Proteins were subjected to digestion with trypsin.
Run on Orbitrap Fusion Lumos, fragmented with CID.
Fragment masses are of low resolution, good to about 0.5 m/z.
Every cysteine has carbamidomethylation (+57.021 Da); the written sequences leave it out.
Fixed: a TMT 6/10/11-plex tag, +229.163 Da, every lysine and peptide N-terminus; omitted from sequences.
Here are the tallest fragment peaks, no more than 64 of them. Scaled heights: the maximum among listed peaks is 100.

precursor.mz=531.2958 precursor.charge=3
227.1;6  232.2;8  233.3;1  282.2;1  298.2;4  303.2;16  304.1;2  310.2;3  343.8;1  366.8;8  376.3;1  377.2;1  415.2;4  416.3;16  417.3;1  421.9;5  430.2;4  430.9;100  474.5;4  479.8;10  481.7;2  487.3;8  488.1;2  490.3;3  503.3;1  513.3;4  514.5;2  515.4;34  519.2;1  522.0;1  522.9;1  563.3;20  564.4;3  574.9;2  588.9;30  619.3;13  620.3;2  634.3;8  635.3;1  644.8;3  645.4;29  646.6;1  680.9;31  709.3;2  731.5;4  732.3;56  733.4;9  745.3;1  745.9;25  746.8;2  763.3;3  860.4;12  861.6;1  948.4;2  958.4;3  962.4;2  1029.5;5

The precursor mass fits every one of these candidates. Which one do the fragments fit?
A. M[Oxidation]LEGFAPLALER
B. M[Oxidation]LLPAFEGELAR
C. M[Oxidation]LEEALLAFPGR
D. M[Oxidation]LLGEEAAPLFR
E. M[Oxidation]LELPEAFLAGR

Pick E, M[Oxidation]LELPEAFLAGR.

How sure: very high, 99%
Fragment matches:
m/z 430.9: y8++
m/z 732.3: b4
m/z 515.4: b7++
m/z 680.9: b10++
m/z 588.9: b8++
m/z 645.4: b9++
m/z 563.3: y5
m/z 303.2: y3
m/z 416.3: y4
m/z 619.3: b3
m/z 860.4: y8
m/z 479.8: b6++
m/z 733.4: b4 13C
m/z 232.2: y2
m/z 634.3: y6
m/z 487.3: y9++
m/z 421.9: y8-H2O++
m/z 1029.5: b7
m/z 763.3: y7
m/z 564.4: y5 13C
m/z 958.4: b6
m/z 490.3: b2
m/z 620.3: b3 13C
m/z 861.6: y8 13C
m/z 417.3: y4 13C
m/z 635.3: y6 13C